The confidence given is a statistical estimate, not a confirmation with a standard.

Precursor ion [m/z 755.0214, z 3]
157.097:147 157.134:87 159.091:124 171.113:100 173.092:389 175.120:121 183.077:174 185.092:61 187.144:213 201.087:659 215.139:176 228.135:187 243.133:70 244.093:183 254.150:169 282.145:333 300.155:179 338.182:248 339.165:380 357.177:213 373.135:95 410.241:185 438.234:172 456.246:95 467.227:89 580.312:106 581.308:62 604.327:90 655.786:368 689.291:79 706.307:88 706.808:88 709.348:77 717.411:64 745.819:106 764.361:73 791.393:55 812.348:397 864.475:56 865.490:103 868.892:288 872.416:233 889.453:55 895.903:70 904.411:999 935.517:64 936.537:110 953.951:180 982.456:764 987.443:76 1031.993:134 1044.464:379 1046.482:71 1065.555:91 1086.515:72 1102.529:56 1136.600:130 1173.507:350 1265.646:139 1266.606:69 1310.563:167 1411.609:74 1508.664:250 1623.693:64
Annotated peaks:
  175.12 y1 +R
  338.18 y2 +Y
  467.23 y3 +E
  580.31 y4 +I
  709.35 y5 +E
  872.42 y6 +Y
  987.44 y7 +D
  1044.46 y8 +G
  1173.51 y9 +E
  1310.56 y10 +H
  655.79 y10++
  1411.61 y11 +T
  706.31 y11++
  1508.66 y12 +P
  1623.69 y13 +D
  812.35 y13++
  868.89 y14++ +L
  904.41 y15++ +A
  953.95 y16++ +V
  982.46 y17++ +G
  1031.99 y18++ +V
  201.09 b2 +EA
  300.16 b3 +V
  357.18 b4 +G
  456.25 b5 +V
  895.90 y15-NH3++
  183.08 b2-H2O
  282.15 b3-H2O
  339.17 b4-H2O
  438.23 b5-H2O
  173.09 a2
  157.10 internal VG
  171.11 internal AV
  215.14 internal EI-CO
  228.14 internal AVG
  243.13 internal EI
  706.81 y11++ isotope
Candidate: EAVGVALDPTHEGDYEIEYR
How sure: high
Molecular formula: C99H147N25O36 | Calculated monoisotopic mass: 2262.0441 Da | Mass error: -0.7 ppm | Share of listed intensity explained: 77% | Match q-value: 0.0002 | Residues the ladder does not order: E1-A2

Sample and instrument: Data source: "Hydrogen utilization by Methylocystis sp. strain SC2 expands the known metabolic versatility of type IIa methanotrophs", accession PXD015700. Sample origin: Methylocystis hydrogenophila. Enzyme: trypsin. The data come from Q Exactive.